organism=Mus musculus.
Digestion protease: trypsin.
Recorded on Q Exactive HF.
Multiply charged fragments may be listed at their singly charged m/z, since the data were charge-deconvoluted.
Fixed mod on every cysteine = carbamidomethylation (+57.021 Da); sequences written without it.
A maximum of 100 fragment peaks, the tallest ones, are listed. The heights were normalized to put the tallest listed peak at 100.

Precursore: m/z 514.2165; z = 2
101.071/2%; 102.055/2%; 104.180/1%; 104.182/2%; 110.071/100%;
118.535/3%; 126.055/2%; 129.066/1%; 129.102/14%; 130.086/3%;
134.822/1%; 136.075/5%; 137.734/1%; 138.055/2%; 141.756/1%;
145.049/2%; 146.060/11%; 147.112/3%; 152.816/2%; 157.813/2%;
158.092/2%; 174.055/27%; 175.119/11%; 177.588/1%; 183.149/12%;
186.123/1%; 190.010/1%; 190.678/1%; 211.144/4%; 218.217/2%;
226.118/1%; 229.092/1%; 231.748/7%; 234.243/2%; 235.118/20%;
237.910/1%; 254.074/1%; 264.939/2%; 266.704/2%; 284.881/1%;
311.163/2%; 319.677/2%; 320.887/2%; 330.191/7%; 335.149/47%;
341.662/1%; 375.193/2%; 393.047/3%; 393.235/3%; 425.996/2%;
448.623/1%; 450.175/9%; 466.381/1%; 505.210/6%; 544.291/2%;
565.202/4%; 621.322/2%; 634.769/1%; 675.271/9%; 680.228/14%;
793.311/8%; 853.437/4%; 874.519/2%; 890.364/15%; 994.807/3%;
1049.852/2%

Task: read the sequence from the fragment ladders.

The neutral mass is 1026.418 Da for the 2+ precursor at m/z 514.2165.

Starting from water plus a proton (19.018), the y series reads from the C-terminus:
y1 175.119: +156.101 = R
y2 335.149: +160.030 = C(+57.02)
y3 450.175: +115.026 = D
y4 565.202: +115.027 = D
y5 680.228: +115.026 = D
y6 793.311: +113.083 = L/I
y7 890.364: +97.053 = P
Beyond the last y ion, up to the whole peptide (MH+): 137.06 = H

Peptide matched to the spectrum: HPIDDDCR, computed mass 1026.419 Da. These steps cannot tell L from I.

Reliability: 0.99
Peak labels:
175.119 y1+
335.149 y2+
450.175 y3+
565.202 y4+
680.228 y5+
793.311 y6+
890.364 y7+
235.118 b2+
158.092 y1-NH3+
330.191 b3-H2O+
675.271 b6-H2O+
505.210 parent-H2O++
183.149 int(PI-CO)
211.144 int(PI)
110.071 imm H